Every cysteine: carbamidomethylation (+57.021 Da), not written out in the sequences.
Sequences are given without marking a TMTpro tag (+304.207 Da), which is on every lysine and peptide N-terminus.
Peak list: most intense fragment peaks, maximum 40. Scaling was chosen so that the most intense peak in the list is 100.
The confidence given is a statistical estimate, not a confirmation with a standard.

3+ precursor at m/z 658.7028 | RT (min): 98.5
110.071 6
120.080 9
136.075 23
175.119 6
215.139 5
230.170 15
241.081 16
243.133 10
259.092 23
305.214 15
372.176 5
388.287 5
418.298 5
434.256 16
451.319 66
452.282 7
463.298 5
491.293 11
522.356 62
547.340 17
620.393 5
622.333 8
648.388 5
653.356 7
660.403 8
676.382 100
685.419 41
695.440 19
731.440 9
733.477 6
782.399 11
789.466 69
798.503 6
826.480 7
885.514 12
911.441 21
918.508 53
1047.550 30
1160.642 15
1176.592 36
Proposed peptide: ELELEEELYAK
Assignment confidence: 0.99
Modifications: only the fixed ones
Formula: C77[13C]14H146N14[15N]4O29
Calculated mass: 1973.0854 Da
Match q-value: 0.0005
Residues whose order the peaks leave open: none
Peak assignments:
ion	m/z
y1	451.32
y2	522.36
y3	685.42
y4	798.50
b1	434.26
b2	547.34
b3	676.38
b4	789.47
b5	918.51
b6	1047.55
b7	1176.59
a3	648.39
internal-LE-CO	215.14
internal-EE-H2O	241.08
internal-LE	243.13
internal-EE	259.09
internal-ELE	372.18
immonium Y	136.08
cleaved tag	305.21

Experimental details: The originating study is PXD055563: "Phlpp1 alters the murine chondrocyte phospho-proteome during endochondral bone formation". Species sampled: Mus musculus. Recorded for this sample: material: chondrocytes; extract: total protein (unenriched); fraction: 03. The proteins were cleaved with trypsin. MS/MS acquired on Orbitrap Fusion Lumos.